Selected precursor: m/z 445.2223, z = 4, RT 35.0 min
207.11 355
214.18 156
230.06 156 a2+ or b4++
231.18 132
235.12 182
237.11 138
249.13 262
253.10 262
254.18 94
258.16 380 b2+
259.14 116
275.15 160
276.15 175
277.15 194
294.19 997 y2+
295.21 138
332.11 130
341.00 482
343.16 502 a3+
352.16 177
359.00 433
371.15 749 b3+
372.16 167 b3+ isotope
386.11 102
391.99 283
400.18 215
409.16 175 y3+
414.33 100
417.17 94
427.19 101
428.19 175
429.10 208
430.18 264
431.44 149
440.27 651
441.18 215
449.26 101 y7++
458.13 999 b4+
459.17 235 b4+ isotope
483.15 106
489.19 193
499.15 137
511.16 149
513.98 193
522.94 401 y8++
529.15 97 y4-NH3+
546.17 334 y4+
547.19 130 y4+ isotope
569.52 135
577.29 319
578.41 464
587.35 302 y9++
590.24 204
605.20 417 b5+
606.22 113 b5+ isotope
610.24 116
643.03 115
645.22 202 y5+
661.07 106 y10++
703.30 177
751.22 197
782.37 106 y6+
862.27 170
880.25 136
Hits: {"RTISFEFDHVHDFK": "99%"}
Elemental formula: C82H116N22O23
Calculated mass: 1776.8584 Da
Precursor mass error: +1.0 ppm
Bond coverage: 11 of 13
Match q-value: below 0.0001
From protein: 2-oxoglutarate dehydrogenase E1 component (odhA, P23129)
Order not shown by the fragments: R1-T2, F13-K14

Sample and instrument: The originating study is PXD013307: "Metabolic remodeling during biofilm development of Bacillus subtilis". The sample was taken from Bacillus subtilis subsp. subtilis NCIB 3610 = ATCC 6051 = DSM 10. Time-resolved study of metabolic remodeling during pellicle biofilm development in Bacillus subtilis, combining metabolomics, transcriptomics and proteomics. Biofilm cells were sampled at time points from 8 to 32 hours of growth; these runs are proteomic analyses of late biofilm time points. Experimental condition: strain: NCIB 3610; material: pellicle biofilm cells; time: 32 h. The proteins had been digested by trypsin. The method of fragmentation was HCD. Expect fragment mass errors of up to 0.5 m/z.